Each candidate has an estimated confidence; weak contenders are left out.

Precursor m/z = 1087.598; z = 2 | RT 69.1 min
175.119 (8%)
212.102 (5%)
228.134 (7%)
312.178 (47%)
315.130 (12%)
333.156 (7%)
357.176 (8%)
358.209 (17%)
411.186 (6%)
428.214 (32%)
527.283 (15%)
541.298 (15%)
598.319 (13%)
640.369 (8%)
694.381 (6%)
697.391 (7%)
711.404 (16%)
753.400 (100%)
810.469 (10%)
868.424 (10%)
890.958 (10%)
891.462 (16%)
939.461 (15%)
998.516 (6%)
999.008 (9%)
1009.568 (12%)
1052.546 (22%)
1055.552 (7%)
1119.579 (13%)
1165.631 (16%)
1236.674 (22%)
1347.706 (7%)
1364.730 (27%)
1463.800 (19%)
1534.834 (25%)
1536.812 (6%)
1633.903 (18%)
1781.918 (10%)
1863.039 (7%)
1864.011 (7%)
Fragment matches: 175.119 [y1+]; 228.134 [b2+]; 312.178 [y2+]; 315.130 [internal NEA]; 357.176 [b3+]; 411.186 [b4-NH3+]; 428.214 [b4+]; 541.298 [b5+]; 640.369 [b6+]; 694.381 [b7-NH3+]; 711.404 [b7+]; 753.400 [y6+]; 810.469 [b8+]; 868.424 [y7+]; 939.461 [y8+]; 1009.568 [b10+]; 1052.546 [y9+]; 1165.631 [y10+]; 1236.674 [y11+]; 1347.706 [y12-NH3+]; 1364.730 [y12+]; 1463.800 [y13+]; 1534.834 [y14+]; 1633.903 [y15+]; 1863.039 [b18+]
Best match: INEAIVAVQAIIADPKTDHR
Probability: 0.99
PTMs: none; Monoisotopic mass: 2173.1855 Da; Cleavages seen: 15 of 19; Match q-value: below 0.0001; Taxon: Mus musculus; Observed mass: 2173.181 Da; Order not shown by the fragments: I1-N2, P15-D18

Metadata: Sampled organism(s): Mus musculus. The sample: strain: NRAS-mutated mouse melanoma cells; material: cultured melanoma cells; medium: HAM F-12 with 10% fetal bovine serum; extract: anti-ARAF immunoprecipitation, on-bead tryptic digest. Enzyme: trypsin. Mass spectrometer Q Exactive HF-X, fragmentation HCD.